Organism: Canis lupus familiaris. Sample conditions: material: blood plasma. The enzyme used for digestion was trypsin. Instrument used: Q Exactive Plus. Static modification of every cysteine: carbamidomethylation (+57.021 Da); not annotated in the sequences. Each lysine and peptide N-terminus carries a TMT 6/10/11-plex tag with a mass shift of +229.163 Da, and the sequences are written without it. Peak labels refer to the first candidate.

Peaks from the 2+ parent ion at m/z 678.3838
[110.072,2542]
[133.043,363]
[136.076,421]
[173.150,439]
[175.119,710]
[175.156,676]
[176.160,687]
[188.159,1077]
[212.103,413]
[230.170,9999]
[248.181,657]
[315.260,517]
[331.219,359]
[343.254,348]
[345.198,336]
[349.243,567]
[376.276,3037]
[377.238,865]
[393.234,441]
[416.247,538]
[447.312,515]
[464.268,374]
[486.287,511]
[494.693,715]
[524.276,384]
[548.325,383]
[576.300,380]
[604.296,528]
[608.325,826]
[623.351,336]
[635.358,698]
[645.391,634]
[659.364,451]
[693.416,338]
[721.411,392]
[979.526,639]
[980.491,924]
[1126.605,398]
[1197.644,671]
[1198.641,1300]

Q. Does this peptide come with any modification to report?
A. Yes, it bears deamidation on N8.

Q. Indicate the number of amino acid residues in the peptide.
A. Number of residues: 9.

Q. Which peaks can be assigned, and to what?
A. tag ion = 230.17 | a1 = 349.24 | y1 = 376.28 | b1 = 377.24 | b2 = 464.27 | y3 = 548.33 | b4 = 608.33 | y4 = 635.36 | a5 = 693.42 | b5 = 721.41 | y8 = 979.53 | b8 = 980.49

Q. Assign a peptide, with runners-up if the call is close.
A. FSGSISGN(deam)K
Confidence: very high, 98%

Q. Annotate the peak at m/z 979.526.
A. For m/z 979.526, the assignment is y8: the last 8 residues (SGSISGNK), charge 1+.

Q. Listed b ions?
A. b1, b2, b4, b5 and b8.

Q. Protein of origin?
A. Ig-like domain-containing protein (A0A8I3Q8T5), residues 81 to 89 (other genes whose proteins hold it: 15).